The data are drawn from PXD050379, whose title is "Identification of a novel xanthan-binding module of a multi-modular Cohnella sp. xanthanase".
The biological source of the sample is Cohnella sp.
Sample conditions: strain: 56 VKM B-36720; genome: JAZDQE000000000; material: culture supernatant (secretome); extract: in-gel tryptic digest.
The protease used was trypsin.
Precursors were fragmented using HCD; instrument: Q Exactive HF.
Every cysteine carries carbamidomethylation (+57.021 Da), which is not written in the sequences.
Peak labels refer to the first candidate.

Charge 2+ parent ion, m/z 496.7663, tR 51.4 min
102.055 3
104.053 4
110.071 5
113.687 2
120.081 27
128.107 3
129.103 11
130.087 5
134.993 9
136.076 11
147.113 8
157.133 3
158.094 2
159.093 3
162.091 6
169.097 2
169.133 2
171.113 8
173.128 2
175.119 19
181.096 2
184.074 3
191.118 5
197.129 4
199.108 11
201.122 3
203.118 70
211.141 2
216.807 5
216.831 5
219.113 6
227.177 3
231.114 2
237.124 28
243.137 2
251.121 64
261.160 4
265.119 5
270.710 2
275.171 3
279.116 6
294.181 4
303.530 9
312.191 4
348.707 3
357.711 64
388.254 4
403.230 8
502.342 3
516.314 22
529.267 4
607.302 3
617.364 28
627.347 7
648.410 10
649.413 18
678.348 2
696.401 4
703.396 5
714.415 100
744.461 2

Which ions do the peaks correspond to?
175.119: y1
403.230: y3
516.314: y4
617.364: y5
714.415: y6
357.711: y6^2+
279.116: b2
158.094: y1-NH3
696.401: y6-H2O
348.707: y6-H2O^2+
251.121: a2
171.113: int(PT-CO)
181.096: int(PT-H2O)
199.108: int(PT)
227.177: int(LL)
294.181: int(PTL-H2O)
312.191: int(PTL)
104.053: Imm-M
120.081: Imm-F

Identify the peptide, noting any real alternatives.
1. FMPTLLDR	very strong

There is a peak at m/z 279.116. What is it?
m/z 279.116 represents b2, namely the first 2 residues (FM), charge 1+.

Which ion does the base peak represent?
The m/z 714.415 peak is y6, meaning the last 6 residues (PTLLDR), charge 1+.

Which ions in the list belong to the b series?
b2.

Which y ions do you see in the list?
y1, y3, y4, y5 and y6.